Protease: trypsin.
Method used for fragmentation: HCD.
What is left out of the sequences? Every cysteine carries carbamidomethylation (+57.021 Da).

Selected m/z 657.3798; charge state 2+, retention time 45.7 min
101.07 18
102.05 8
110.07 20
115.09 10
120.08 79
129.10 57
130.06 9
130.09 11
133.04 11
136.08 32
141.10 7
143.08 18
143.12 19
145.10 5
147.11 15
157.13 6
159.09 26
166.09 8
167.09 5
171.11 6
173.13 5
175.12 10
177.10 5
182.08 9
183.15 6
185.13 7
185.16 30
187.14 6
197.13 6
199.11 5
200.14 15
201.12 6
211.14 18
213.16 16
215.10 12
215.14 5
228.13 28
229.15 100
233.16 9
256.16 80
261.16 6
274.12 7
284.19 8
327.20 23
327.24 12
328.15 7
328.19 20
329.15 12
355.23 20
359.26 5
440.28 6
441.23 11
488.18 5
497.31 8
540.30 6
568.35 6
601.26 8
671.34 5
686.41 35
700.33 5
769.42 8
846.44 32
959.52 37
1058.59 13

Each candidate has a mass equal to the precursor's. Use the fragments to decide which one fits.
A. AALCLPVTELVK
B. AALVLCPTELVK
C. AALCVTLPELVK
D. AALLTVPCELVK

Choice B, AALVLCPTELVK. Matched fragment ions of the b and y series: 5 for A, 9 for B, 5 for C and 5 for D.

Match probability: 0.99
Ions assigned:
imm E	102.05
a2	115.09
y1-H2O	129.10
y1-NH3	130.09
imm C(cam)	133.04
b2	143.08
y1	147.11
y2-NH3	229.15
b3	256.16
ALV internal	284.19
a4	327.24
PTE internal	328.15
b4	355.23
y3	359.26
PTEL internal	441.23
CPTE internal	488.18
PTELV internal	540.30
y6	686.41
y7	846.44
y8	959.52
y9	1058.59